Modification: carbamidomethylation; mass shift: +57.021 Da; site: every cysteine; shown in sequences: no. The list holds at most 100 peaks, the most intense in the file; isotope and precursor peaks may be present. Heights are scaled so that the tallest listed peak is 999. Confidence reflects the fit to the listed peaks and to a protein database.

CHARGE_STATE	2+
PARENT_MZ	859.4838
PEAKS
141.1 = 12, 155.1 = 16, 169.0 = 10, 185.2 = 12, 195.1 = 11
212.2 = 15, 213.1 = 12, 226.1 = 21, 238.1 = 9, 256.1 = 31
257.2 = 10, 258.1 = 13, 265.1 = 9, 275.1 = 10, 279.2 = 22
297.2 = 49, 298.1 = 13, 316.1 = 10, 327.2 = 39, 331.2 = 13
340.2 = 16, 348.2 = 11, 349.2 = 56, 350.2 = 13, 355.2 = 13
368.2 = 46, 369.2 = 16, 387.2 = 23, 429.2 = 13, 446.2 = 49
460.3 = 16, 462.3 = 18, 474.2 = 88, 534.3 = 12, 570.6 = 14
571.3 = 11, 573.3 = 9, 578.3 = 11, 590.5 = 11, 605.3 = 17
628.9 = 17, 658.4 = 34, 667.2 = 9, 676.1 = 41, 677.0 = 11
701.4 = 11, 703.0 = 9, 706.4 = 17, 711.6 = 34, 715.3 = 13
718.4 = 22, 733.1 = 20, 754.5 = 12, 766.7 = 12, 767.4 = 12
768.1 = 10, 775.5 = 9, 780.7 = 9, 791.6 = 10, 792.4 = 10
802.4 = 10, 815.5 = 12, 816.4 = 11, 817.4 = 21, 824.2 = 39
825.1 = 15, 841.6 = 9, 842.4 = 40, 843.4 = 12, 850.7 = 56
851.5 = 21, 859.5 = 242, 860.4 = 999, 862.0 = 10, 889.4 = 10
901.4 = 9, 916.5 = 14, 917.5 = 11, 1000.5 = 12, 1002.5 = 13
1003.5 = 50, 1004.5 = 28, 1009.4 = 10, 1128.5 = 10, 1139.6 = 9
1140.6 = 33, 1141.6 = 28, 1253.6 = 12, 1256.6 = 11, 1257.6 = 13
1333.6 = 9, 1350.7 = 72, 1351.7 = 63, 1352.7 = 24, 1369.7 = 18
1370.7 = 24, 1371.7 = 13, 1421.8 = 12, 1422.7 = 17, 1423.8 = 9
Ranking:
  APQAPLHSVVQQLHGK[Label:13C(6)15N(2)] (0.99)
PTMs: a heavy SILAC label on K16
Formula: C70[13C]6H124N22[15N]2O21
Calculated monoisotopic mass: 1716.9515 Da
Bond coverage: 15 of 15
From protein: Ribosomal protein S6 kinase alpha-1 (RPS6KA1, Q15418)
Location: 395-410
Observed mass: 1716.953 Da
Order not fixed by the main ion series: none
Interpreted peaks:
y1 +K[Label:13C(6)15N(2)] 155.1
y2 +G 212.2
y3 +H 349.2
y4 +L 462.3
y6 +QQ 718.4
y7 +V 817.4
y8 +V 916.5
y9 +S 1003.5
y10 +H 1140.6
y11 +L 1253.6
y12 +P 1350.7
y12++ 676.1
y13 +A 1421.8
y13++ 711.6
y14++ +Q 775.5
y15++ +P 824.2
b2 +AP 169.0
b3 +Q 297.2
b4 +A 368.2
b6 +PL 578.3
b7 +H 715.3
b8 +S 802.4
b9 +V 901.4
b10 +V 1000.5
b11 +Q 1128.5
b12 +Q 1256.6
b13 +L 1369.7
y2-NH3 195.1
y3-H2O 331.2
y5-NH3 573.3
y6-NH3 701.4
b3-H2O 279.2
a2 141.1
a4 340.2
precursor-H2O++ 850.7
b4 isotope 369.2
y9 isotope 1004.5
y10 isotope 1141.6

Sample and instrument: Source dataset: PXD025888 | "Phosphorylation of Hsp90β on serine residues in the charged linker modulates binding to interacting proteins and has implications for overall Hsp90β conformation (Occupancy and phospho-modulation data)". Sample species: Homo sapiens. The instrument used was Orbitrap Fusion. Fragment masses are of low resolution, good to about 0.5 m/z.